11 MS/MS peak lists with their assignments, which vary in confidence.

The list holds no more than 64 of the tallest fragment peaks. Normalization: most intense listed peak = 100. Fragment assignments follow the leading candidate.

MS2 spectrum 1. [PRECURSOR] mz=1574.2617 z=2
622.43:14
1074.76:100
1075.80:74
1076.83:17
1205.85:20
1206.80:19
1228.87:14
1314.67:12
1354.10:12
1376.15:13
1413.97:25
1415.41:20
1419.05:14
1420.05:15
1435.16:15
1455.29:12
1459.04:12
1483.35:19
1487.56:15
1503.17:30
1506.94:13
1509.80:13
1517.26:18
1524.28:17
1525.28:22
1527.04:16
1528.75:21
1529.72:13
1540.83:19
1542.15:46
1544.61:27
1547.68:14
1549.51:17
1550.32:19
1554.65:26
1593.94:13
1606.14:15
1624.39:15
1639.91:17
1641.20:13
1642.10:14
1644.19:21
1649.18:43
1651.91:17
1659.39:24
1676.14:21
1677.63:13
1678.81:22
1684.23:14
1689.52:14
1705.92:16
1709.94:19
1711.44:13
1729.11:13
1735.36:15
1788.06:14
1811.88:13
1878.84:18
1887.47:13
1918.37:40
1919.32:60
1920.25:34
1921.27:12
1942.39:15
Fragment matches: -
Match: unidentified

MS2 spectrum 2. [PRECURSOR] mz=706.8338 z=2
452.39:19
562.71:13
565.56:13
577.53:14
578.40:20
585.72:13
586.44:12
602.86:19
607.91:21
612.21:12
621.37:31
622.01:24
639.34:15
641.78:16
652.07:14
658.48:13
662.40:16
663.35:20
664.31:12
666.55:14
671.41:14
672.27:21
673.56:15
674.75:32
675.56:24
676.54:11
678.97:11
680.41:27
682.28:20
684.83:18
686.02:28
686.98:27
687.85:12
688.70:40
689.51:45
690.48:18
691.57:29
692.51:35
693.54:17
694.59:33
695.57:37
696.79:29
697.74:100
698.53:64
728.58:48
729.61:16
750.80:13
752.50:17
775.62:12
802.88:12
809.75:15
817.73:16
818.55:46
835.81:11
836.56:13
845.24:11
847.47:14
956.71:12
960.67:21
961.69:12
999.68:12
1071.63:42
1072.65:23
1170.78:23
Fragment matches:
ion	m/z
y3+ +YNR	452.39
y4+ +I	565.56
y5+ +E	694.59
y6+ +D	809.75
y7+ +M[+15.9949]	956.71
y8+ +D	1071.63
y9+ +V	1170.78
y10++ +A	621.37
b8+	847.47
b9+ +I	960.67
prec-H2O++	697.74
b9+ M+1	961.69
y8+ M+1	1072.65
Match: AVAVDM[+15.9949]DEIYNR as its M+1 isotope - secure, 99%
Mods: oxidation on M6
Molecular formula: C59H94N16O22S
Matched intensity: 25%

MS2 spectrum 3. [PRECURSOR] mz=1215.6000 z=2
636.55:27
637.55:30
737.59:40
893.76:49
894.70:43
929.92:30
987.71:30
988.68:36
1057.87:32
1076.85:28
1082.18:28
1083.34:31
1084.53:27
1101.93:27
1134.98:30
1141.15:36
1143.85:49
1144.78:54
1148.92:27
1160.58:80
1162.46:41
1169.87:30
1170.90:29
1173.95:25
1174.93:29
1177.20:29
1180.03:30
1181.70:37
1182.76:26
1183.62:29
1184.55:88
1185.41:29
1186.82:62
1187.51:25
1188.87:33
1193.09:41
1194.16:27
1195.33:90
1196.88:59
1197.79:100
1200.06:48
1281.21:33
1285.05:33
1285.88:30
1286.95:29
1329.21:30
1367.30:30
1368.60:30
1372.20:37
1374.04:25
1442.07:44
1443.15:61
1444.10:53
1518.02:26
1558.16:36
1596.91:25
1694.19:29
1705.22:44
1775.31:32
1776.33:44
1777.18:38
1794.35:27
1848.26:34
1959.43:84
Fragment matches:
ion	m/z
y6+	737.59
y8+ +GV	893.76
y10+ +SY	1143.85
y13+ +NLA	1442.07
y16+ +AFD	1775.31
b9+	987.71
b10+ +N	1101.93
b14-H2O+	1518.02
y5+ or b6-H2O+	636.55
y16+ M+1	1776.33
Match: GTTHWAAFDNLASYGVTPVHQR as its M+2 isotope - uncertain, 50%

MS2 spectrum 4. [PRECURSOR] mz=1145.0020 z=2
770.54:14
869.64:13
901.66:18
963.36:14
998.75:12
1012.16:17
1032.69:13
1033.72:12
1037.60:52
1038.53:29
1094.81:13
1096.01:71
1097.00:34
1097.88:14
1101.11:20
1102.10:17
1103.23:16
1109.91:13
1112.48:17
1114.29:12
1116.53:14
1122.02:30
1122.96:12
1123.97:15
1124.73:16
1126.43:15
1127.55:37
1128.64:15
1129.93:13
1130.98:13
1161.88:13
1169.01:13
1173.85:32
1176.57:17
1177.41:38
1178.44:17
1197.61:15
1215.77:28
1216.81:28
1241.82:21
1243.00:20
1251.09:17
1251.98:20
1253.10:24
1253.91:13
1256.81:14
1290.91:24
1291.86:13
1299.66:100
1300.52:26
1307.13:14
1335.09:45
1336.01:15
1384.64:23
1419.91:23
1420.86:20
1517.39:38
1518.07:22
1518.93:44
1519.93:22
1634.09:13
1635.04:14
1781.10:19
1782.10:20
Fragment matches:
ion	m/z
y8+	901.66
y9+ +M	1032.69
y10+ +E	1161.88
y11+ +E	1290.91
y12+ +E	1419.91
y13+ +V	1518.93
y14+ +D	1634.09
y15+ +F	1781.10
y17++ +EI	1012.16
b7+	770.54
b8+ +V	869.64
b9+ +E	998.75
b10+ +E	1127.55
b11+ +E	1256.81
b10+ M+1	1128.64
y11+ M+1	1291.86
y12+ M+1	1420.86
y13+ M+1	1519.93
y14+ M+1	1635.04
y15+ M+1	1782.10
Match: HAGEIFDVEEEMGSFNTYGR as its M+1 isotope - probable, 90%
Mods: none
Molecular formula: C99H142N26O35S
Matched intensity: 27%

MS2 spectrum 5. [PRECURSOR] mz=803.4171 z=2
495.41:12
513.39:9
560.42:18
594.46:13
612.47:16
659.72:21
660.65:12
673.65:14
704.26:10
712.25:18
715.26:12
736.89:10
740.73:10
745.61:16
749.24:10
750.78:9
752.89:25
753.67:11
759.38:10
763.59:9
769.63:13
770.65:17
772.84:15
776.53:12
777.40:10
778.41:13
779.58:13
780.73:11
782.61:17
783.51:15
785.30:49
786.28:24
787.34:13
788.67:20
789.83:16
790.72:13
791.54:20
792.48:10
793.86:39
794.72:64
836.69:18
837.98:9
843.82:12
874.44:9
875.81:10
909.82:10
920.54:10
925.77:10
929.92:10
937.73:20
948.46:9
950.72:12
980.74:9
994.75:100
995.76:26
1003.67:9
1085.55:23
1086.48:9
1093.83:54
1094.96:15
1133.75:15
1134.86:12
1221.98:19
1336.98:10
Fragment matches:
ion	m/z
y6+	560.42
y7+ +L	673.65
y8+ +Y	836.69
y9+ +T	937.73
y10+ +G	994.75
y11+ +V	1093.83
y13+ +GA	1221.98
y14+ +N[+0.9840]	1336.98
b6+	513.39
b7+ +V	612.47
b9+ +GT	770.65
b6-H2O+	495.41
b7-H2O+	594.46
prec-H2O++	794.72
y10+ M+1	995.76
y11+ M+1	1094.96
Match: TPAN[+0.9840]GAVGTYLGLSGAR - probable, 95%
Mods: deamidation on N4
Molecular formula: C69H112N20O24
Matched intensity: 38%

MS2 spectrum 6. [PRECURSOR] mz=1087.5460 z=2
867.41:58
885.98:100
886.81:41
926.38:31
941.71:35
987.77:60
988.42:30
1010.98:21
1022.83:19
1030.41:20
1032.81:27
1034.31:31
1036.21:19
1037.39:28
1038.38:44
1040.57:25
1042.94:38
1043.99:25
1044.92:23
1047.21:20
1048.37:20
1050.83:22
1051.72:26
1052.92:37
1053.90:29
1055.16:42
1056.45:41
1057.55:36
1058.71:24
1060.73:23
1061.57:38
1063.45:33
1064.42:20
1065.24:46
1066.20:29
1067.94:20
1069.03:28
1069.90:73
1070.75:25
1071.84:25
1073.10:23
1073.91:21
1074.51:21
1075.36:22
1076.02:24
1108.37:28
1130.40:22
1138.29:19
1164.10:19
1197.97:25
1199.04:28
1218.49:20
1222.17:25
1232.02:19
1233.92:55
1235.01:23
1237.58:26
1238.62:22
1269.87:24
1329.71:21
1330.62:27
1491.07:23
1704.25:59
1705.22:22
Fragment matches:
ion	m/z
y10+	1076.02
y12+ +GT	1233.92
y17+	1704.25
y18++ +F	926.38
b9+	941.71
b13+	1269.87
y12+ M+1	1235.01
y17+ M+1	1705.22
Match: HADFPGSNN[+0.9840]GTGLFQTIVGLK - uncertain, 45%

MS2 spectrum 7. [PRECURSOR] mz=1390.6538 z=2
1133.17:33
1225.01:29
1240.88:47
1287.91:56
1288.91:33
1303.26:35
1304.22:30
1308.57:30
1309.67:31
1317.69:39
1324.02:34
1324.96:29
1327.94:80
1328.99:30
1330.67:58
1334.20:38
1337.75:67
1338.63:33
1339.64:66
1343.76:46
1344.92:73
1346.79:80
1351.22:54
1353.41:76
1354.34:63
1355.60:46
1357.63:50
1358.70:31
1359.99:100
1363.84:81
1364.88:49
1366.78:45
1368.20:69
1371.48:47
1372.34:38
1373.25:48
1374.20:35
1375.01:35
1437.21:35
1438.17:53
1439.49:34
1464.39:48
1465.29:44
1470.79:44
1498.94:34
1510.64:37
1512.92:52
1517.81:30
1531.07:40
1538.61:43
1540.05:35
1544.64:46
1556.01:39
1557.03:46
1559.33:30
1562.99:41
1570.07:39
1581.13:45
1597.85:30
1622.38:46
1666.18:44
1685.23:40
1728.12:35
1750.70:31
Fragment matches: -
Match: no confident match

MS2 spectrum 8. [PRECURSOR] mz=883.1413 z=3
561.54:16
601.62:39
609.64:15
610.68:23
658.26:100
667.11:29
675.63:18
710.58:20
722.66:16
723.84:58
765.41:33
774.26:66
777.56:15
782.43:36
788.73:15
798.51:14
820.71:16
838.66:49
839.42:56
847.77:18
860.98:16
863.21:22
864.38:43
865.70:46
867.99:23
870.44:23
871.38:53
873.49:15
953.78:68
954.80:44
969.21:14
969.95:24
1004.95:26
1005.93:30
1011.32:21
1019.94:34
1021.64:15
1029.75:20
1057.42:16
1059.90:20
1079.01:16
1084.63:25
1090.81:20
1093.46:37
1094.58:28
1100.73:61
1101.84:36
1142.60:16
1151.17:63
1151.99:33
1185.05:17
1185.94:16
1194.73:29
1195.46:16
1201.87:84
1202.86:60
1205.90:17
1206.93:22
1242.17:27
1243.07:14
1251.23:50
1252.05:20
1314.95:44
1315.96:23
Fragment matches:
ion	m/z
y6+	710.58
y7+ +Q	838.66
y8+ +D	953.78
y9+ +F	1100.73
y10+ +T	1201.87
y11+ +I	1314.95
b7+	722.66
b12++	610.68
b13++ +I	667.11
b14++ +I	723.84
b15++ +T	774.26
b16++ +F	847.77
b18++ +DQ	969.21
b20++ +TF	1093.46
y7-H2O+	820.71
y10++ or b12-H2O++	601.62
y5+ or b6+	609.64
y11++ or b13-H2O++	658.26
y18++ or b19++	1019.94
y8+ M+1	954.80
y9+ M+1	1101.84
y10+ M+1	1202.86
y11+ M+1	1315.96
Match: ALTHSVLPALESIITFDQTFDSLK as its M+1 isotope - uncertain, 55% / ALTHSVLPALESIITFDQ[+0.9840]TFDSLK - outside chance, 30%
Either deamidation, or the instrument picked a heavier isotope.

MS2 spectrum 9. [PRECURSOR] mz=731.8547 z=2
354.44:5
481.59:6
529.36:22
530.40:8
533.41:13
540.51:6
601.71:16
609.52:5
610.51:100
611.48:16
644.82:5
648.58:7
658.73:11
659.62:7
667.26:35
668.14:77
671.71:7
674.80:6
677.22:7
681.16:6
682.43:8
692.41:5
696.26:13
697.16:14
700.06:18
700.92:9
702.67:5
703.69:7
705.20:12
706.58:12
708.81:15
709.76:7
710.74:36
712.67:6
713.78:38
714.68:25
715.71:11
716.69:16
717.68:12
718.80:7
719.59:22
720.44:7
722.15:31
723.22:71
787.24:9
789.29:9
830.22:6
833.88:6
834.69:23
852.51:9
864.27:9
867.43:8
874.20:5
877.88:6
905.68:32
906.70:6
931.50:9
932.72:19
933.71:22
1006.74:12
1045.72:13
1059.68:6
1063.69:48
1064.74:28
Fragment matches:
ion	m/z
y4+	533.41
y5+ +D	648.58
y7+ +VS	834.69
y8+ +A	905.68
y9+ +T	1006.74
y10+ +G	1063.69
y12++ +GV	610.51
y13++ +N[+0.9840]	668.14
b12+	1059.68
y10-H2O+	1045.72
b7-H2O+	540.51
prec-H2O++	723.22
y8+ M+1	906.70
y10+ M+1	1064.74
Match: AGN[+0.9840]GVGTAVSDEKEK - probable, 95%
Mods: deamidation on N3
Molecular formula: C59H99N17O26
Matched intensity: 42%

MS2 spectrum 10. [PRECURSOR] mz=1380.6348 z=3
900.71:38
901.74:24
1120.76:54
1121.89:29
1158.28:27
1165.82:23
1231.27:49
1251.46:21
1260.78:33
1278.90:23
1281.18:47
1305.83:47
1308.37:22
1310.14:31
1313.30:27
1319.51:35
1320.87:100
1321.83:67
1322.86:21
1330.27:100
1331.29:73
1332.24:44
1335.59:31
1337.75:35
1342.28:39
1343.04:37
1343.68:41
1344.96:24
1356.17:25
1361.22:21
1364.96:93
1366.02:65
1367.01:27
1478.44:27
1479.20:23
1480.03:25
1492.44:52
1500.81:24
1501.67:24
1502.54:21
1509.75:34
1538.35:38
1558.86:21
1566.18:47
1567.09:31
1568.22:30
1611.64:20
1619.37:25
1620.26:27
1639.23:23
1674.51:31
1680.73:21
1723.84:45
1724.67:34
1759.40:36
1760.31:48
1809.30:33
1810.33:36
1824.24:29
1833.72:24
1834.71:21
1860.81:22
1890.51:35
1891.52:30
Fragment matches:
ion	m/z
y9+	900.71
y11+ +GY	1120.76
y13+ +PF	1364.96
y14+ +N[+0.9840]	1480.03
y22++	1165.82
y28++	1501.67
y29++ +D	1558.86
y32++ +TTQ	1723.84
y33++ +A	1759.40
y35++ +TT	1860.81
b21++	1158.28
b25++	1330.27
b29++	1538.35
b36++	1890.51
b14+ or b28++	1509.75
y18+ or b35-H2O++	1824.24
y9+ M+1	901.74
y11+ M+1	1121.89
y13+ M+1	1366.02
Match: SAIM[+15.9949]TTATTQDDEKEGILDYDGSLSN[+0.9840]PFGYGAGQIDPSR as its M+2 isotope - uncertain, 45% / SAIM[+15.9949]TTATTQ[+0.9840]DDEKEGILDYDGSLSNPFGYGAGQIDPSR as its M+2 isotope - outside chance, 15%

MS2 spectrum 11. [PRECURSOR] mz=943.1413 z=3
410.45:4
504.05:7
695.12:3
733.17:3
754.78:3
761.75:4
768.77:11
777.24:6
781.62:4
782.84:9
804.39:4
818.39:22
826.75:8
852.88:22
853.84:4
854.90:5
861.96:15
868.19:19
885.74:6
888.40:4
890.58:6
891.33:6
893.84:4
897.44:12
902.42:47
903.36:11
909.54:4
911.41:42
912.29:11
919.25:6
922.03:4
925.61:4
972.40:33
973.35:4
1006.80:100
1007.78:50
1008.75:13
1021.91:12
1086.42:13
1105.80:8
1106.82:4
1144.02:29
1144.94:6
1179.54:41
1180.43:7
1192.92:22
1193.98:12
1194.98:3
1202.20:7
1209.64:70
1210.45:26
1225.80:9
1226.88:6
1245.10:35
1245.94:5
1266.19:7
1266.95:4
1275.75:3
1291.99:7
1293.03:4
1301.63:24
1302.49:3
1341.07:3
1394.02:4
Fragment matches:
ion	m/z
y7+	781.62
y9+ +PQ	1006.80
y9++	504.05
y10+ +V	1105.80
y11+ +S	1192.92
y12+ +V	1291.99
b12+	1144.02
b16++	818.39
b17++ +S	861.96
b18++ +V	911.41
y9+ M+1	1007.78
y10+ M+1	1106.82
b12+ M+1	1144.94
y11+ M+1	1193.98
y12+ M+1	1293.03
Match: APQ[+0.9840]IPGVEHVGGDMFVSVPQGDAIFMK - uncertain, 60% / APQIPGVEHVGGDMFVSVPQGDAIFMK as its M+1 isotope - outside chance, 5%
Either deamidation, or the instrument picked a heavier isotope.

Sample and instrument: Derived from Selaginella moellendorffii. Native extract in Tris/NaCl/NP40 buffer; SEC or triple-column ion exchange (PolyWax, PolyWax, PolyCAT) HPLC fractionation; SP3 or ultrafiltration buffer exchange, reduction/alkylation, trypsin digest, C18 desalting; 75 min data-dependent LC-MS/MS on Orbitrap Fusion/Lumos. Digestion was done with trypsin. Recorded on Orbitrap Fusion Lumos. Fragment m/z values are accurate only to about 0.5.